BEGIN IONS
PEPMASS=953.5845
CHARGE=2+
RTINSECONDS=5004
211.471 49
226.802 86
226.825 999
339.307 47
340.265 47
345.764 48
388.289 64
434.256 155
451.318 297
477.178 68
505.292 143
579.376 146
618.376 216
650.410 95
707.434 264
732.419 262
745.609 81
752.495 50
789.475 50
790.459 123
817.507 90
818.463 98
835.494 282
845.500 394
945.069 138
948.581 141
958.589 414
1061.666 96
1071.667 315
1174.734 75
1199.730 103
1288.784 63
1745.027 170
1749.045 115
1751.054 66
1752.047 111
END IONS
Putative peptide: (tmtpro)-EALNLLIQGAQK(tmtpro)
Reliability: confident
Other possibilities: none in contention
Mods: a TMTpro tag on the N-terminus and a TMTpro tag on K12 | Chemical formula: C73[13C]14H150N18[15N]4O24 | Error: +0.0 ppm | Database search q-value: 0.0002 | From protein: Uncharacterized protein (Bd1924, Q6MLT1) | Position in protein: 55-66 | Residues whose order the peaks leave open: none
Fragment matches: 434.26 is b1+, 451.32 is y1+, 505.29 is b2+, 579.38 is y2+, 618.38 is b3+, 650.41 is y3+, 707.43 is y4+, 732.42 is b4+, 817.51 is a5+, 818.46 is y5-NH3+, 835.49 is y5+, 845.50 is b5+, 945.07 is precursor-NH3++, 948.58 is y6+, 958.59 is b6+, 1061.67 is y7+, 1071.67 is b7+, 1174.73 is y8+, 1199.73 is b8+, 1288.78 is y9+

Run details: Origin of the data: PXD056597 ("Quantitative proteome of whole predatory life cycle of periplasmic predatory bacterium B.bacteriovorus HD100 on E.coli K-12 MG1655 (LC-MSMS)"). The sample was obtained from Bdellovibrio bacteriovorus HD100. Conditions of this sample: strain: HD100 and K-12 MG1655; material: cell pellet; genotype: wild type; medium: Ca/HEPES buffer. Digestion protease: trypsin. Acquired on Orbitrap Fusion Lumos.